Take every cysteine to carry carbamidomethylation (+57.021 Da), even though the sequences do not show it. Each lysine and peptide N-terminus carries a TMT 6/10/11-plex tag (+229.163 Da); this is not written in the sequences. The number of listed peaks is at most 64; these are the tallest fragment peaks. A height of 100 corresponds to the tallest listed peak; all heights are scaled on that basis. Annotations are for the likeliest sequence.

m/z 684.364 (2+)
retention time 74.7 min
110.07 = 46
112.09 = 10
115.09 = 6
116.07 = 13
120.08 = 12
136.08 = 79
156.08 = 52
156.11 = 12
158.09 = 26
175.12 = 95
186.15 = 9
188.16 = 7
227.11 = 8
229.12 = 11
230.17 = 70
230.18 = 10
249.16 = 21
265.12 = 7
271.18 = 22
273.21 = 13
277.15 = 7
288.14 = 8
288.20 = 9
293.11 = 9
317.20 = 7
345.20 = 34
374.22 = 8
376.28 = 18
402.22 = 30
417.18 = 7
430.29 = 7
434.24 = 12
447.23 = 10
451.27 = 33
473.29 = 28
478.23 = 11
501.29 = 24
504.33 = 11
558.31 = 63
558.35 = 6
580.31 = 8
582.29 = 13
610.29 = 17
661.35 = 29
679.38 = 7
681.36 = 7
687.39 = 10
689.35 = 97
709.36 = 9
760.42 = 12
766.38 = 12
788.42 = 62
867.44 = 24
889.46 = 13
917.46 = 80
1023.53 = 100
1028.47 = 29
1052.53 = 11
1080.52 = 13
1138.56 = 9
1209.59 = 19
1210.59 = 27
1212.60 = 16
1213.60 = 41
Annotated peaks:
m/z 175.12: y1
m/z 288.20: y2
m/z 451.27: y3
m/z 580.31: y4
m/z 679.38: y5
m/z 867.44: y7
m/z 1023.53: y9
m/z 345.20: b1
m/z 402.22: b2
m/z 501.29: b3
m/z 558.31: b4
m/z 689.35: b5
m/z 788.42: b6
m/z 917.46: b7
m/z 1080.52: b8
m/z 158.09: y1-17
m/z 271.18: y2-17
m/z 434.24: y3-17
m/z 317.20: a1
m/z 374.22: a2
m/z 473.29: a3
m/z 661.35: a5
m/z 760.42: a6
m/z 889.46: a7
m/z 1052.53: a8
m/z 229.12: internal VE
m/z 249.16: internal YL-28
m/z 265.12: internal EY-28
m/z 277.15: internal YL
m/z 288.14: internal VGM
m/z 293.11: internal EY
m/z 417.18: internal GMVE
m/z 112.09: imm R-17
m/z 136.08: imm Y
m/z 230.17: tag ion
Shortlist: {"DGVGMVEYLR": 0.99}
Mods: only the fixed ones | Elemental formula: C57[13C]4H99N14[15N]O18S | Calculated monoisotopic mass: 1366.7118 Da | Intensity explained: 70% | Bonds covered: 9 of 9 | Source protein: Serine/arginine-rich splicing factor 9 (SRSF9, Q13242) | Taxon: Homo sapiens | Stretches of unproven order: none

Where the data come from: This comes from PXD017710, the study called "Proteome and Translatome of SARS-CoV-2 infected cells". This sample is of Homo sapiens origin. Recorded for this sample: run type: fraction series; material: cells; fraction: 3. Protease for the digest: trypsin. Data were collected with HCD fragmentation on Q Exactive HF.